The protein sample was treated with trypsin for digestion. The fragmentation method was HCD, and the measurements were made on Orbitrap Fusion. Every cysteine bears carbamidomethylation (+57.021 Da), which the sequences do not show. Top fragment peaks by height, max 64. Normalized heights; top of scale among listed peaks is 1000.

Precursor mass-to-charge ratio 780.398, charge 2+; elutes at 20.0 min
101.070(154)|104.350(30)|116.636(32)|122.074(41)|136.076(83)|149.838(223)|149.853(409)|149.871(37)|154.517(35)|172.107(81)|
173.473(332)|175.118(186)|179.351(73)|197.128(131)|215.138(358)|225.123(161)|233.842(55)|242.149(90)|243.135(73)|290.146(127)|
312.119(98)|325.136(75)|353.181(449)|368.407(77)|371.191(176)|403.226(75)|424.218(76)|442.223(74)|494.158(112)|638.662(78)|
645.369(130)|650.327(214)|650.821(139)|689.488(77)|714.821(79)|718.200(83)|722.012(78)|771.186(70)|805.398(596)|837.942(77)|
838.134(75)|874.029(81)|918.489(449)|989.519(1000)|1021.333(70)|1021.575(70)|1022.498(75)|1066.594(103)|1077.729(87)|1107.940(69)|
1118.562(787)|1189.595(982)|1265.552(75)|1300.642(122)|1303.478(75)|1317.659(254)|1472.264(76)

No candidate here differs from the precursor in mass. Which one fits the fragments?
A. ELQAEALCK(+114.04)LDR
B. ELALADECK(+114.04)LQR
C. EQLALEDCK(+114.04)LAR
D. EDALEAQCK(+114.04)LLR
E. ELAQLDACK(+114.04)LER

Answer A: ELQAEALCK(+114.04)LDR. Series b and y, matched ions: 13 for A, 3 for B, 5 for C, 1 for D and 5 for E.

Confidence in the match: confident, 99%
Fragment assignments: 101.070 immonium Q | 175.118 y1 | 215.138 a2 | 225.123 b2-H2O | 242.149 LQ internal | 243.135 b2 | 290.146 y2 | 353.181 b3-H2O | 371.191 b3 | 403.226 y3 | 424.218 b4-H2O | 442.223 b4 | 645.369 y4 | 650.327 y10-H2O 2+ | 650.821 y10-NH3 2+ | 805.398 y5 | 918.489 y6 | 989.519 y7 | 1118.562 y8 | 1189.595 y9 | 1300.642 y10-NH3 | 1317.659 y10